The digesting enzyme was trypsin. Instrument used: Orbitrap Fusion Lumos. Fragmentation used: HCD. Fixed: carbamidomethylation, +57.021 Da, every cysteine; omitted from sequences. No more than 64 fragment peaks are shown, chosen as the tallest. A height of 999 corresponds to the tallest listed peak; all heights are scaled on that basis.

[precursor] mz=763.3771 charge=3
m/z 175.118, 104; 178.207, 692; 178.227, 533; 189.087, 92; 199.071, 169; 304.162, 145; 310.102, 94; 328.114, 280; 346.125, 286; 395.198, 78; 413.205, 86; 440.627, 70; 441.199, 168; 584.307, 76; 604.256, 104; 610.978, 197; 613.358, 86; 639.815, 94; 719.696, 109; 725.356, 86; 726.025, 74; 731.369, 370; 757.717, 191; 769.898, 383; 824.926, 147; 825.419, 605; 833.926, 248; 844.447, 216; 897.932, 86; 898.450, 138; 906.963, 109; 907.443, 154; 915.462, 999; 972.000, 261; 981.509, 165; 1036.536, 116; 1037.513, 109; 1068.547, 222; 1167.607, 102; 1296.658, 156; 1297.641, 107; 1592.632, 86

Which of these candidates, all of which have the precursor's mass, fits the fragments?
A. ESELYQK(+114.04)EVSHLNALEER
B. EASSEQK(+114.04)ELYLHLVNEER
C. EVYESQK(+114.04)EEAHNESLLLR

Candidate A, ESELYQK(+114.04)EVSHLNALEER.

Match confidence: high
Fragment annotation:
y1+	175.118
y2+	304.162
y6+	731.369
y7+	844.447
y8+	981.509
y9+	1068.547
y10+	1167.607
y10++	584.307
y11+	1296.658
y12++	769.898
y13++	833.926
y14++	915.462
y15++	972.000
y16++	1036.536
b3+	346.125
y11-H2O++	639.815
y13-H2O++	824.926
y13-NH3++	825.419
b2-H2O+	199.071
b3-H2O+	328.114
b4-H2O+	441.199
b5-H2O+	604.256
a2+	189.087